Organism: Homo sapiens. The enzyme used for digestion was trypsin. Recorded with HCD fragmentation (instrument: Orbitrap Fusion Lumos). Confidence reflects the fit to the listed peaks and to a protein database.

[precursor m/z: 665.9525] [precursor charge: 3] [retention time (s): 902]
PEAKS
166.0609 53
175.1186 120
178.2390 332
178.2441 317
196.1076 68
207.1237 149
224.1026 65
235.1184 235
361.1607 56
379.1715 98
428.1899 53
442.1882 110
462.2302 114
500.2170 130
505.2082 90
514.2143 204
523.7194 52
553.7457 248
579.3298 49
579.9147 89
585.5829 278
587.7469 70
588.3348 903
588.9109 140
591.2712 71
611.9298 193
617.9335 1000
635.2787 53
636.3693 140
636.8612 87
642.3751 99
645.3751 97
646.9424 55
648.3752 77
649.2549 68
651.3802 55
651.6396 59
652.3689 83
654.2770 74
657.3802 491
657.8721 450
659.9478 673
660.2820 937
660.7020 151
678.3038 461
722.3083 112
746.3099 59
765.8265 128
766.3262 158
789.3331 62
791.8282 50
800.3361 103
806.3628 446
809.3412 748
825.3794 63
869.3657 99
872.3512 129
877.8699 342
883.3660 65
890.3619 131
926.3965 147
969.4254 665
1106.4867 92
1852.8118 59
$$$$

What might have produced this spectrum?
GSPHSSSSYHYQSEGTER
Assignment confidence: very strong, 99%
Alternatives: none close

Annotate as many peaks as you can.
617.93 -> y16+++, 660.28 -> precursor-NH3+++, 809.34 -> y14++, 659.95 -> precursor-H2O+++, 969.43 -> y8+, 678.30 -> y6+, 806.36 -> y7+, 877.87 -> y15++, 585.58 -> y15+++, 553.75 -> y9++, 235.12 -> internal PH, 514.21 -> b10++, 766.33 -> y13++ isotope, 207.12 -> internal PH-CO, 926.40 -> y16++, 890.36 -> b9+, 872.35 -> b9-H2O+, 765.83 -> y13++, 175.12 -> y1+, 462.23 -> y4+, 722.31 -> y12++, 800.34 -> y14-H2O++, 379.17 -> b4+, 1106.49 -> y9+, 505.21 -> b10-H2O++, 591.27 -> y5+, 224.10 -> b3-H2O+, 789.33 -> y7-NH3+, 361.16 -> b4-H2O+, 646.94 -> y17+++, 635.28 -> y10++